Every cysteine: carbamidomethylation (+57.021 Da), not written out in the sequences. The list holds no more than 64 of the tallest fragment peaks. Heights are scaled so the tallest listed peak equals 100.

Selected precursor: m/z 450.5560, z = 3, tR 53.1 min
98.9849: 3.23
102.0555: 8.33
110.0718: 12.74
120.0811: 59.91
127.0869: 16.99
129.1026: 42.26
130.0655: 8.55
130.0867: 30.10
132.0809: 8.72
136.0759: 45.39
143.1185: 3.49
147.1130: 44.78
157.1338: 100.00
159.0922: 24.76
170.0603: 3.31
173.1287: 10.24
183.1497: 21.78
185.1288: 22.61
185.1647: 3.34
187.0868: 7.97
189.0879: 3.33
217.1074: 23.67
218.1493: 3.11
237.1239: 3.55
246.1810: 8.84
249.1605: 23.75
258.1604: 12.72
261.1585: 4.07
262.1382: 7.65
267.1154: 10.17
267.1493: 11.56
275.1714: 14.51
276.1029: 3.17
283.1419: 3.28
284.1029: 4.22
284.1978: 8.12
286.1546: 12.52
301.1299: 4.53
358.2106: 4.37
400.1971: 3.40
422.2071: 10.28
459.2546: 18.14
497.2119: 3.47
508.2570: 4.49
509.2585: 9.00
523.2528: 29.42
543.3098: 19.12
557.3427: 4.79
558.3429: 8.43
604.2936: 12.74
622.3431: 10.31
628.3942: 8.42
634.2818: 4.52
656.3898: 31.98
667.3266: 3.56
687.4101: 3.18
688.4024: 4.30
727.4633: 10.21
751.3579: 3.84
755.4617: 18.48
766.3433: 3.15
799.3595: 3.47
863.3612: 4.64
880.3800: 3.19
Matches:
1. AIVWNNETM[+15.9949]GAK - 0.99
Calculated monoisotopic mass: 1348.6445 Da | Error: +1.2 ppm | Precursor neutral mass: 1348.646 Da | Residues whose order the peaks leave open: A1-I2, N6-E7
Peak identities: 102.0555 = immonium E, 129.1026 = y1-H2O, 130.0867 = y1-NH3, 147.1130 = y1, 157.1338 = a2, 159.0922 = immonium W, 185.1288 = b2, 218.1493 = y2, 275.1714 = y3, 276.1029 = internal M[+15.9949]GA, 284.1978 = b3, 358.2106 = y4-CH4SO, 400.1971 = internal VWN, 422.2071 = y4, 459.2546 = y5-CH4SO, 523.2528 = y5, 634.2818 = y6-H2O, 766.3433 = y7, 863.3612 = y8-NH3, 880.3800 = y8

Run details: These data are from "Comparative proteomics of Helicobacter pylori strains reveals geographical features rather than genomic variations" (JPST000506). Conditions of this sample: organism: Helicobacter pylori. Proteins were proteolysed with trypsin.